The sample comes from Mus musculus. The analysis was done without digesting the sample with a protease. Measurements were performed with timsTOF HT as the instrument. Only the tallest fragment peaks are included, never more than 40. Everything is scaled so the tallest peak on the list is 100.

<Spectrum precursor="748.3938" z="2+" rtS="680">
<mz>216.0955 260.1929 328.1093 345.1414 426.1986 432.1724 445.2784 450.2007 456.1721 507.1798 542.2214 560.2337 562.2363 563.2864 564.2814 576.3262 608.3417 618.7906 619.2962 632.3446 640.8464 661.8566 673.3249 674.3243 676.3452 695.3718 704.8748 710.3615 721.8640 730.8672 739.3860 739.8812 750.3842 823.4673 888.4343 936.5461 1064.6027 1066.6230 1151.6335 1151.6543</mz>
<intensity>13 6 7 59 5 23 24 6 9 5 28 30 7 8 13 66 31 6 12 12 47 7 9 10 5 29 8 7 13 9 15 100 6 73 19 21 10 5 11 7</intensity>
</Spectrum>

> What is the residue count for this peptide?
Its length is 13 residues.

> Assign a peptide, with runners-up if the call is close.
SQESQIKSYGQLK - very high, 99%

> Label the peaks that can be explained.
- b2, 216.0955
- y2, 260.1929
- b3-NH3, 328.1093
- b3, 345.1414
- b4, 432.1724
- y4, 445.2784
- b5-H2O, 542.2214
- b5, 560.2337
- y10 2+, 576.3262
- y5, 608.3417
- b11 2+, 618.7906
- y11-NH3 2+, 632.3446
- y11 2+, 640.8464
- b6, 673.3249
- y6, 695.3718
- y12 2+, 704.8748
- precursor-H2O 2+, 739.3860
- precursor-NH3 2+, 739.8812
- y7, 823.4673
- b8, 888.4343
- y8, 936.5461
- y9, 1064.6027
- y10, 1151.6335

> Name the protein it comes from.
Svs2 protein (Semg1, Q3B802), residues 165 to 177 (other genes whose proteins hold it: 1).

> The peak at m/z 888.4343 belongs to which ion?
m/z 888.4343 is labelled b8, which refers to the first 8 residues (SQESQIKS), charge 1+.

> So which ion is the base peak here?
m/z 739.8812 corresponds to precursor-NH3 2+, i.e. the whole peptide after loss of ammonia.